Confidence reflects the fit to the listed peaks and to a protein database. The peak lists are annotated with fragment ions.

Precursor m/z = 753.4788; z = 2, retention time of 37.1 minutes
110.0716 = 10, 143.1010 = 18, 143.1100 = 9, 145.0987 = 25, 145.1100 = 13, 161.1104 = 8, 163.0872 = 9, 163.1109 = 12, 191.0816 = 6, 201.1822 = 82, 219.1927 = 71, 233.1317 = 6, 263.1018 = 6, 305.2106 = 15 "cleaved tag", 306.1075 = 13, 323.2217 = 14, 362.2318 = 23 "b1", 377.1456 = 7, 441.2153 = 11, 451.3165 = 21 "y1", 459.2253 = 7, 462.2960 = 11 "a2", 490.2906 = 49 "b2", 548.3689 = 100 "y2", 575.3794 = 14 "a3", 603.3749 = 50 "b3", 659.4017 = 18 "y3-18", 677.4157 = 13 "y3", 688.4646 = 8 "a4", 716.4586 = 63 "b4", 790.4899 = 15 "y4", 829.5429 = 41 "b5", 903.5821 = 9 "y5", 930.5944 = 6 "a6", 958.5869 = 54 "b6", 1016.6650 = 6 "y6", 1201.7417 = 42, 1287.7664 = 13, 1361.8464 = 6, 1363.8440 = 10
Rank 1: (itraq8)-GQLLIEPK(itraq8) (prob. 99%)
PTMs: an iTRAQ 8-plex tag on the N-terminus and an iTRAQ 8-plex tag on K8 | Molecular formula: C55[13C]14H120N16[15N]2O18 | Error: -0.5 ppm | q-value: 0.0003 | Residues whose order the peaks leave open: none

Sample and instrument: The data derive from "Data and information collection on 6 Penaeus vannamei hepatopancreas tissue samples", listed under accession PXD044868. Species of origin: Penaeus vannamei. Experimental condition: material: hepatopancreas; treatment: white spot syndrome virus infection; time: 12 h post infection. Protease for the digest: trypsin. Instrument = Q Exactive HF.